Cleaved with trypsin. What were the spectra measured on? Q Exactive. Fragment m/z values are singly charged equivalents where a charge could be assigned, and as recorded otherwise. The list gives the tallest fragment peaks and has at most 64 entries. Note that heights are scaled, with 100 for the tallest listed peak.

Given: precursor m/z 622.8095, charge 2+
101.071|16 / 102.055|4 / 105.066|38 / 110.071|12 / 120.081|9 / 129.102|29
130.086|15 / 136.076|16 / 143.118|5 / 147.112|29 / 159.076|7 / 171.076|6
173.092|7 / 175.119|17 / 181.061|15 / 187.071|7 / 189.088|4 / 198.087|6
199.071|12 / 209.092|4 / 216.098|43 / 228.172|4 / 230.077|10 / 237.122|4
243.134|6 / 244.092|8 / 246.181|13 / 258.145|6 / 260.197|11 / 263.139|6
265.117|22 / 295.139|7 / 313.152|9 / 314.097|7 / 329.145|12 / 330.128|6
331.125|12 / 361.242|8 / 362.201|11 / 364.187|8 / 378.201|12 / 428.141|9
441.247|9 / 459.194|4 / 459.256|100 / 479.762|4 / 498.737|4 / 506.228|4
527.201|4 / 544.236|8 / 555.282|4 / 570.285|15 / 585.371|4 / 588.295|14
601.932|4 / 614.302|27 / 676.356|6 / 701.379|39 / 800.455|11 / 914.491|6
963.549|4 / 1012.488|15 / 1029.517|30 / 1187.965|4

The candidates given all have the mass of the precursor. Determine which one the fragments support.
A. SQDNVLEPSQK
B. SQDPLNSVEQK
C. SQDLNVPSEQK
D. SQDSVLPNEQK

Choice A (SQDNVLEPSQK). Looking at matched b and y ions, we get 11 for A, 5 for B, 6 for C and 5 for D.

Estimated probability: 0.99
Assignments: 101.071 [Imm-Q] | 102.055 [Imm-E] | 129.102 [y1-H2O] | 130.086 [y1-NH3] | 147.112 [y1] | 198.087 [b2-H2O] | 199.071 [b2-NH3] | 216.098 [b2] | 230.077 [int DN] | 243.134 [int LE] | 244.092 [int QD] | 258.145 [y2-NH3] | 295.139 [int PSQ-H2O] | 313.152 [int PSQ] | 314.097 [b3-NH3] | 329.145 [int DNV] | 331.125 [b3] | 362.201 [y3] | 428.141 [b4-NH3] | 441.247 [y4-H2O] | 459.256 [y4] | 527.201 [b5-NH3] | 544.236 [b5] | 570.285 [y5-H2O] | 588.295 [y5] | 614.302 [prec-NH3²⁺] | 701.379 [y6] | 800.455 [y7] | 914.491 [y8] | 1012.488 [y9-NH3] | 1029.517 [y9]